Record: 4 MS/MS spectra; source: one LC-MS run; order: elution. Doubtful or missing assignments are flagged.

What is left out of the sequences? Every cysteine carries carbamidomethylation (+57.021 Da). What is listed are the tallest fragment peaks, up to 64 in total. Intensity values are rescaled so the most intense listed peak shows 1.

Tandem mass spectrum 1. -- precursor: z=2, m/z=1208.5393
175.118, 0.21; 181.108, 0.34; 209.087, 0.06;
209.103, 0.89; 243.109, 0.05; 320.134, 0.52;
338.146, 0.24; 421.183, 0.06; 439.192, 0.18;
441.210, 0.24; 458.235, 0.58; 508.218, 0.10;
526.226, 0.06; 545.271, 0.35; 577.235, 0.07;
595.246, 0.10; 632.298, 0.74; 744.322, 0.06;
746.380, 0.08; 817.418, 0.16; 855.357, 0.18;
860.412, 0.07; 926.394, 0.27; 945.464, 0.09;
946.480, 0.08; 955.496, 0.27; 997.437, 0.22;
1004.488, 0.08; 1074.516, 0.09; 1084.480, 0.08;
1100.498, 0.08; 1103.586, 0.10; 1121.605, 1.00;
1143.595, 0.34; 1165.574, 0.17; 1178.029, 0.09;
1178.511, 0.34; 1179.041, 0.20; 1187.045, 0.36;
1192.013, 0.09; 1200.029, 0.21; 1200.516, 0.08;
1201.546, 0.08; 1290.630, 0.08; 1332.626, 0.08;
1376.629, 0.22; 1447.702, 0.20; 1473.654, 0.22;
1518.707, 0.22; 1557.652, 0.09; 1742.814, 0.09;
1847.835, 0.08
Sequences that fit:
1) HAETSSGGQAASSQEQ(+0.98)ARSSPGER: likely, 80%
2) HAETSSGGQAASSQ(+0.98)EQARSSPGER: unlikely, 10%
Source protein: Filaggrin (FLG, P20930)
Labelled peaks, assuming the first: b2 (209.103); y6 (632.298); y4 (458.235); b3-18 (320.134); y5 (545.271); a2 (181.108); b10 (926.394); b3 (338.146); y4-17 (441.210); b11 (997.437); y14-17 (1473.654); y1 (175.118); parent-17^2 (1200.029); b9 (855.357); b4 (439.192); b6-18 (595.246); b5-18 (508.218); b16 (1557.652); y12 (1332.626); y10-17 (1100.498); b12 (1084.480); b4-18 (421.183); b5 (526.226); internal-GGQ (243.109)

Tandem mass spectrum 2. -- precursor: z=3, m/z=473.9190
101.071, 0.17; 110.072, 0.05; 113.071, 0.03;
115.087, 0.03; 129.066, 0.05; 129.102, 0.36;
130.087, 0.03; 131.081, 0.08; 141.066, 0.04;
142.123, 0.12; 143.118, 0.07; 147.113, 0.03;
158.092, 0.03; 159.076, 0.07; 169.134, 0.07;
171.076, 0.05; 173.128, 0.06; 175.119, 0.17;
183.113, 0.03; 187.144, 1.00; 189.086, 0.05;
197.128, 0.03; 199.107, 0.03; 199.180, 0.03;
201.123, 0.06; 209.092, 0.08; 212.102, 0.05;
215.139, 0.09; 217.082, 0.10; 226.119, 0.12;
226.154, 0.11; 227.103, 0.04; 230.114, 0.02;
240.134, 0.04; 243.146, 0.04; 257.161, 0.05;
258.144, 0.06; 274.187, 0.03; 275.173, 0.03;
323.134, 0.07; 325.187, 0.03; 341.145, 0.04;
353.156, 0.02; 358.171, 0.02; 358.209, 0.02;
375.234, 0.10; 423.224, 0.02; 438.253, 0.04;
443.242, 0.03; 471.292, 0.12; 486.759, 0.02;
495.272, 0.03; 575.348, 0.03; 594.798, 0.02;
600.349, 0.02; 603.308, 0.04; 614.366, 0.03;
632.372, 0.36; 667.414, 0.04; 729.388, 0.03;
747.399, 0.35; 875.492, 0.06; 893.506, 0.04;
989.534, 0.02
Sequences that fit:
1) TITDNKDGTVTVR: confident, 99%
Source protein: Filamin-A (FLNA, P21333)
Labelled peaks: a2 (187.144); y6 (632.372); y7 (747.399); y1 (175.119); internal-TD (217.082); y3 (375.234); b2 (215.139); internal-GT-28 (131.081); internal-GT (159.076); internal-TV (201.123); internal-GTV (258.144); internal-TV-28 (173.128); y8 (875.492); y2-17 (257.161); internal-TD-28 (189.086); y11^2 (603.308); internal-GT-18 (141.066); internal-GTV-18 (240.134); y8^2 (438.253); internal-NK (243.146); y7-18 (729.388); y5 (575.348); y9^2 (495.272); y1-17 (158.092); y2 (274.187); b2-18 (197.128); internal-TV-18 (183.113); y6-18 (614.366); y9-17^2 (486.759); y3-17 (358.209); y9 (989.534); y11-17^2 (594.798); internal-DNK (358.171)

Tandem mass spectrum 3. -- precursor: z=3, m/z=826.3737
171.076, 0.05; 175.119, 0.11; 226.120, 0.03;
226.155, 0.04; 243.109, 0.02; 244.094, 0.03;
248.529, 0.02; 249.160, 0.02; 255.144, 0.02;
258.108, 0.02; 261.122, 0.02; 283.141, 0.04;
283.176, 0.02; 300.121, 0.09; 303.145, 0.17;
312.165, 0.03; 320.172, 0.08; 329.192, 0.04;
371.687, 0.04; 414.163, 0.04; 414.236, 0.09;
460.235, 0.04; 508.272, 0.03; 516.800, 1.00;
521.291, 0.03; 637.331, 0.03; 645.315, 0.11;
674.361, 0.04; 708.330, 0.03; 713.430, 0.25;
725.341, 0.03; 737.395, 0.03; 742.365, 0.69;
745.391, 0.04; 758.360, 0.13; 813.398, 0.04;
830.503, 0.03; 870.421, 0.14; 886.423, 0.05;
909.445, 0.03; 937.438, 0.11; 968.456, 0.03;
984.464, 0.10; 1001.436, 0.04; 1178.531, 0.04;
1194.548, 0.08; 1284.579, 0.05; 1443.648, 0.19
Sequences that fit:
1) GDAGPAGPKGEP(+15.99)GSP(+15.99)GENGAPGQMGPR: unlikely, 35%
2) something unlisted: likely, 65%
Labelled peaks: y7 (742.365); y9 (870.421); b11 (937.438); y6 (645.315); y1 (175.119); y10 (984.464); internal-GEP(+15.99) (300.121); b14 (1194.548); y7^2 (371.687); y4 (460.235); y3 (329.192); y8 (813.398); internal-P(+15.99)GEN (414.163); internal-PGQ (283.141); y3-17 (312.165); y7-17 (725.341); a11 (909.445); internal-AGP (226.120); b3 (244.094); internal-NGA (243.109); internal-P(+15.99)GS (258.108); y2-17 (255.144); internal-GPK (283.176)

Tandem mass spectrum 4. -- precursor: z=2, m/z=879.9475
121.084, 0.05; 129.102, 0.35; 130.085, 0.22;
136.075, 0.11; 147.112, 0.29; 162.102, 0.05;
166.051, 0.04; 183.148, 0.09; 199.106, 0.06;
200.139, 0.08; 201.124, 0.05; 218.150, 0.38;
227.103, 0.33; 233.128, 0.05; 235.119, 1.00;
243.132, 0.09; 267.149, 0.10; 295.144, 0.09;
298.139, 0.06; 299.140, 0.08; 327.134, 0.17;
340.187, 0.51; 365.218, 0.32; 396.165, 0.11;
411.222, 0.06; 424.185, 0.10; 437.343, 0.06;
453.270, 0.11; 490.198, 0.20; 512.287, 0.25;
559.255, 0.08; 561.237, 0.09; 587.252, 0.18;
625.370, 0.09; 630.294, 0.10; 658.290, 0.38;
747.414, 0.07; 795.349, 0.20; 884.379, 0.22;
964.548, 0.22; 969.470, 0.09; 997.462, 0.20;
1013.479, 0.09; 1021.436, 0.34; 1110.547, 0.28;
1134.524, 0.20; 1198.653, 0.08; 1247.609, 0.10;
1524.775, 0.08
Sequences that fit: not identified

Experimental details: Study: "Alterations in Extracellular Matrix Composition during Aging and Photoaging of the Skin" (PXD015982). Biological source: Homo sapiens. Experimental condition: material: skin, hip; extract: cellular fraction (NaCl/CHAPS). Proteolysis: trypsin. These spectra were measured on LTQ Orbitrap Velos.